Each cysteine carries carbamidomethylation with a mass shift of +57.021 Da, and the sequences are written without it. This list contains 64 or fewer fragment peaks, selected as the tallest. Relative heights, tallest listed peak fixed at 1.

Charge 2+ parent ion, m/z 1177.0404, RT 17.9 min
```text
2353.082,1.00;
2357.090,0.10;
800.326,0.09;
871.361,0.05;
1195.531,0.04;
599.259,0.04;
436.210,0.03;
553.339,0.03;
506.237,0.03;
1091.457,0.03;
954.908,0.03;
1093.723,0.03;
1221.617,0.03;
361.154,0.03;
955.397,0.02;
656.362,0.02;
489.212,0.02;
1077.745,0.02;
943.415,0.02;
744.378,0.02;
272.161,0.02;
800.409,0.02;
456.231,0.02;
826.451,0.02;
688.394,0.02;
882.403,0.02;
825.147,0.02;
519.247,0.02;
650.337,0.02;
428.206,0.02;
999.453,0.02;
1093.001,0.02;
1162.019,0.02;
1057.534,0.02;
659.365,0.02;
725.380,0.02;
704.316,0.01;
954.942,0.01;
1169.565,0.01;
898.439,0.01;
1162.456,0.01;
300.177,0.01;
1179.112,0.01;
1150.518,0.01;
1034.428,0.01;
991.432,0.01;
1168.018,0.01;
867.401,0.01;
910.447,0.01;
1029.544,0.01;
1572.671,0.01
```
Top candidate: VATSSPLSGDIYAGYASNYTCR
Estimated confidence: 90%
Modifications: only the fixed ones
Formula: C101H153N27O36S
Calculated mass: 2352.0692 Da
Precursor mass error: -1.3 ppm
Explained intensity: 15%
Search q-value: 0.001
Source protein: Uncharacterized protein (Amuc_0435, B2UNG1)
Residues: 38-59
Species: Akkermansia muciniphila
Neutral mass: 2352.066 Da
Order not shown by the fragments: V1-T3, S4-L7, S8-G9, D10-A13, S17-N18, Y19-R22
Labelled peaks: 272.161 b3, 428.206 b5-H2O, 599.259 y4, 656.362 b7, 725.380 b8-H2O, 800.326 y6, 800.409 b9, 871.361 y7, 1034.428 y8, 1091.457 y9, 1168.018 precursor-H2O++

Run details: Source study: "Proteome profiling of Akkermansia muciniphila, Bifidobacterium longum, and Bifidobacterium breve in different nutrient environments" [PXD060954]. Origin (species): Akkermansia muciniphila ATCC BAA-835. Digestion: trypsin. These spectra were measured on timsTOF Pro.